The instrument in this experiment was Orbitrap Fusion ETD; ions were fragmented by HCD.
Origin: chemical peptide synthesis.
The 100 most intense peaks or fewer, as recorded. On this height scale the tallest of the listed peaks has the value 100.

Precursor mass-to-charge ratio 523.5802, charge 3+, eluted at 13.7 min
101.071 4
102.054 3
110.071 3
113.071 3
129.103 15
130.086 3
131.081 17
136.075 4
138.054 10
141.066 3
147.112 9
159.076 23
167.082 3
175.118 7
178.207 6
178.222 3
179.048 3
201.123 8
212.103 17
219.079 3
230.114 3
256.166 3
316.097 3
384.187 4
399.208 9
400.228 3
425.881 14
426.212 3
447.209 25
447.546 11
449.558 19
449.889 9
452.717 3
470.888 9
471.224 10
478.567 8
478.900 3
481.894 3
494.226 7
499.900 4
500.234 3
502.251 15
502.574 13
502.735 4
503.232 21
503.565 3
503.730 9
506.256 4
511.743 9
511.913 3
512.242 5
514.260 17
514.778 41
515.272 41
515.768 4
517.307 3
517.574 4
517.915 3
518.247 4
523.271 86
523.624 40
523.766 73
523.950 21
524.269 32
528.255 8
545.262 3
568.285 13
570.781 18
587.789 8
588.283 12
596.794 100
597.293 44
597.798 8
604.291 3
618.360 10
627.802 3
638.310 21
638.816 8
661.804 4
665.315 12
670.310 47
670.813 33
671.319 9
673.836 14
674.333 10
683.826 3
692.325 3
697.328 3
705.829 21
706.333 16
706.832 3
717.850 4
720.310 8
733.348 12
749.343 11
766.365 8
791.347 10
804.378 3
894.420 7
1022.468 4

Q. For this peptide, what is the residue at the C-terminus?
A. The residue is arginine (R).

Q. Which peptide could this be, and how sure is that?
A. ASAM[+15.9949]GLQQTHEHSR
Confidence: 99%

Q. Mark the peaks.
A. 175.118 y1 | 399.208 y3 | 528.255 y4 | 665.315 y5 | 766.365 y6 | 894.420 y7 | 1022.468 y8 | 511.743 y8^2 | 568.285 y9^2 | 596.794 y10^2 | 670.310 y11^2 | 447.209 y11^3 | 705.829 y12^2 | 470.888 y12^3 | 749.343 y13^2 | 499.900 y13^3 | 159.076 b2 | 230.114 b3 | 502.735 y8-H2O^2 | 503.232 y8-NH3^2 | 587.789 y10-H2O^2 | 588.283 y10-NH3^2 | 638.310 y11-CH4SO^2 | 661.804 y11-NH3^2 | 673.836 y12-CH4SO^2 | 697.328 y12-NH3^2 | 141.066 b2-H2O | 212.103 b3-H2O | 131.081 a2 | 502.251 precursor-CH4SO^3 | 517.574 precursor-H2O^3 | 219.079 AM[+15.9949] internal | 101.071 Q immonium | 102.054 E immonium | 110.071 H immonium | 447.546 y11^3+i | 471.224 y12^3+i | 500.234 y13^3+i | 503.730 y8-NH3^2+i | 512.242 y8^2+i | 517.915 precursor-H2O^3+i | 518.247 precursor-H2O^3+2i | 597.293 y10^2+i | 597.798 y10^2+2i | 638.816 y11-CH4SO^2+i | 670.813 y11^2+i | 671.319 y11^2+2i | 674.333 y12-CH4SO^2+i | 706.333 y12^2+i | 706.832 y12^2+2i